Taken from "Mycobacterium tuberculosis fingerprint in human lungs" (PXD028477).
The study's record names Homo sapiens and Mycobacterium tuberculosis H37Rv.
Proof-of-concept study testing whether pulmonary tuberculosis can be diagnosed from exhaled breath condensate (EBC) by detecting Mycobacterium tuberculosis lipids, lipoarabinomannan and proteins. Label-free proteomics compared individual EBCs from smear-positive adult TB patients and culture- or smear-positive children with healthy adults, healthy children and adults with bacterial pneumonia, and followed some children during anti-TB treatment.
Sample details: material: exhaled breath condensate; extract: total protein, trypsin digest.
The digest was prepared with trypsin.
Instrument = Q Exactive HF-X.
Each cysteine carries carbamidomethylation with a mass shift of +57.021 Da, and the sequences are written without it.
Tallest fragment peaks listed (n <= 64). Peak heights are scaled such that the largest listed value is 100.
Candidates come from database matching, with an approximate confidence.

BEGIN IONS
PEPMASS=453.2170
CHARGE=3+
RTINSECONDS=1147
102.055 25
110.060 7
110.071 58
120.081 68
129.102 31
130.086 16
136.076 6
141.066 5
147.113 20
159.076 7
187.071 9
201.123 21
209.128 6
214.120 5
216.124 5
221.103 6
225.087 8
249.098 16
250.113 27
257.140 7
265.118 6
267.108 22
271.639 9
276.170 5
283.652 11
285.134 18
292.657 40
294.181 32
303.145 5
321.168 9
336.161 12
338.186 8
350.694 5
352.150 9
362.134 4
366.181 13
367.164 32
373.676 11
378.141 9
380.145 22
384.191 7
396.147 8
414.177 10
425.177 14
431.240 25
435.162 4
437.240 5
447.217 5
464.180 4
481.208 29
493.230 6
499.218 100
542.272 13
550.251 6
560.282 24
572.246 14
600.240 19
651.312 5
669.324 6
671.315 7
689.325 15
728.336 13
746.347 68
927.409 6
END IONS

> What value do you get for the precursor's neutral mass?
Mass (neutral) 1356.629 Da, computed as (m/z − 1.00728) × 3.

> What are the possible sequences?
{"MHTLWQ[Deamidated]EHFK": "99%"}

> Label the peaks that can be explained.
imm. F 120.081, imm. H 110.071, y2 294.181, y1-H2O 129.102, imm. E 102.055, y3 431.240, y4 560.282, y1 147.113, y1-NH3 130.086, y5 689.325, y4-H2O 542.272, y5-H2O++ 336.161, int. EHF 414.177, y4-H2O++ 271.639, y5-H2O 671.315, b5 669.324, b7 927.409, y3++ 216.124, y2-H2O 276.170, p-H2O+++ 447.217, b5-H2O 651.312

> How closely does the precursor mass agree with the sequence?
Theory gives m/z 453.2168; the error is then +0.5 ppm.

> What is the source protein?
Coiled-coil domain-containing protein 178 (CCDC178, Q5BJE1, Homo sapiens), residues 804 to 813.

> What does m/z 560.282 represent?
Peak m/z 560.282 -> y4: the last 4 residues (EHFK), charge 1+.

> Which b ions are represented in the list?
b5 and b7.